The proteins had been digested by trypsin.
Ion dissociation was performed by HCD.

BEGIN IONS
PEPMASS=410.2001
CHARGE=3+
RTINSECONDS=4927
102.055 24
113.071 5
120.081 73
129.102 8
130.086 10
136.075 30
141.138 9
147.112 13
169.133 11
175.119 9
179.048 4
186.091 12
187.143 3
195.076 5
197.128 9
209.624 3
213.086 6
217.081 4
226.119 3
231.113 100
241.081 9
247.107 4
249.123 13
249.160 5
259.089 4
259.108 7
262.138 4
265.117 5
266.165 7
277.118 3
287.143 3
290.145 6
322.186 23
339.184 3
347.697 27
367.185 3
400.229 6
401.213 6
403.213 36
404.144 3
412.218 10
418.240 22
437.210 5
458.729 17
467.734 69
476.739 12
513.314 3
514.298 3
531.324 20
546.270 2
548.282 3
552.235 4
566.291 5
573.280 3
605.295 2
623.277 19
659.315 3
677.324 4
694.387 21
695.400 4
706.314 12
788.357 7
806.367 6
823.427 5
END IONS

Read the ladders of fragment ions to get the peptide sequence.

From precursor m/z 410.2001 and charge 3+, the neutral mass comes to 1227.578 Da.

y ions, from the C-terminus, starting at water plus a proton (19.018):
y1 147.112: +128.094 = K
y2 262.138: +115.026 = D
y3 418.240: +156.102 = R
y4 531.324: +113.084 = L/I
y5 694.387: +163.063 = Y
y6 823.427: +129.040 = E
Taking the last y ion from MH+ leaves 405.16 = a stretch of undetermined residues

Putting the steps together: <gap 405.16>EYLRDK. This is not a full sequence. Leu and Ile weigh the same, so both are written L.

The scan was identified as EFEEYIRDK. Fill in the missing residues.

Gap 405.16 -> EFE (405.154)
Whole peptide: calculated 1227.577 Da, measured 1227.578.

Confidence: very strong
Explained peaks: 147.112 y1 +K, 262.138 y2 +D, 418.240 y3 +R, 209.624 y3++, 531.324 y4 +I, 266.165 y4++, 694.387 y5 +Y, 347.697 y5++, 823.427 y6 +E, 412.218 y6++, 476.739 y7++ +E, 367.185 y8+++ +F, 277.118 b2 +EF, 129.102 y1-H2O, 130.086 y1-NH3, 400.229 y3-H2O, 401.213 y3-NH3, 513.314 y4-H2O, 514.298 y4-NH3, 339.184 y5-NH3++, 403.213 y6-H2O++, 467.734 y7-H2O++, 259.108 b2-H2O, 102.055 a1, 249.123 a2, 241.081 internal EE-H2O, 259.089 internal EE, 548.282 internal YIRD, 120.081 imm F, 136.075 imm Y